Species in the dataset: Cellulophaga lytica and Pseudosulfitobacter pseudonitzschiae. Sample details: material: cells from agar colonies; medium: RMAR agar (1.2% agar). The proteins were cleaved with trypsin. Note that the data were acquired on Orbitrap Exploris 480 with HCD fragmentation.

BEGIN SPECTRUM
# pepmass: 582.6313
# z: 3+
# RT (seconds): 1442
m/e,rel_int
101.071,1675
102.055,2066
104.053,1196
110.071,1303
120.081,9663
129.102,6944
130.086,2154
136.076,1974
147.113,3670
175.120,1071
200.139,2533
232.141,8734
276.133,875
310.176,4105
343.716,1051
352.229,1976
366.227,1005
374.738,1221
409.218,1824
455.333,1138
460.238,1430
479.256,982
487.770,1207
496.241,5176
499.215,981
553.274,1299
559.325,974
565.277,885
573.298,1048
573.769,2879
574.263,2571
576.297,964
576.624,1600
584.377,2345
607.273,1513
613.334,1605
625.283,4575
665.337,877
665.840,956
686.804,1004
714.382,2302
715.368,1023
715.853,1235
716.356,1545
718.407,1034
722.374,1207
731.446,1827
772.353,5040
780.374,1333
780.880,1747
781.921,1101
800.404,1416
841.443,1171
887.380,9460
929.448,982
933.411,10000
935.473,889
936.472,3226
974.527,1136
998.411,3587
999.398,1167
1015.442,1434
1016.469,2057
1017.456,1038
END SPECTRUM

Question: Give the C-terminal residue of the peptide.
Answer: Lysine, written K.

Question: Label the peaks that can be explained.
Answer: 147.113 y(1) +K, 310.176 y(2) +Y, 496.241 y(4) +GE, 625.283 y(5) +E, 772.353 y(6) +F, 887.380 y(7) +D, 1015.442 y(8) +Q, 129.102 b(2)++ +KK, 455.333 b(4) +VV, 584.377 b(5) +E, 731.446 b(6) +F, 366.227 b(6)++, 974.527 b(8) +QD, 487.770 b(8)++, 130.086 y(1)-NH3, 607.273 y(5)-H2O, 998.411 y(8)-NH3, 499.215 y(8)-H2O++, 686.804 y(11)-H2O++, 479.256 b(8)-NH3++, 576.624 parent-H2O+++, 276.133 internal-FQ, 101.071 imm(Q), 102.055 imm(E), 120.081 imm(F), 136.076 imm(Y)

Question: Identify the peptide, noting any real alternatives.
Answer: KKVVEFQDFEGEYK (99%)

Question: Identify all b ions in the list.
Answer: b2, b4, b5, b6 and b8.

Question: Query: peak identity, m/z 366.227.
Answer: m/z 366.227: b(6)++, the first 6 residues (KKVVEF), charge 2+.

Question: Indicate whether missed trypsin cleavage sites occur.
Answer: Missed sites: 2, after K1 and K2.

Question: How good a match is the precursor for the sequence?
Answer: The m/z calculates to 582.6297, so the error is +2.8 ppm.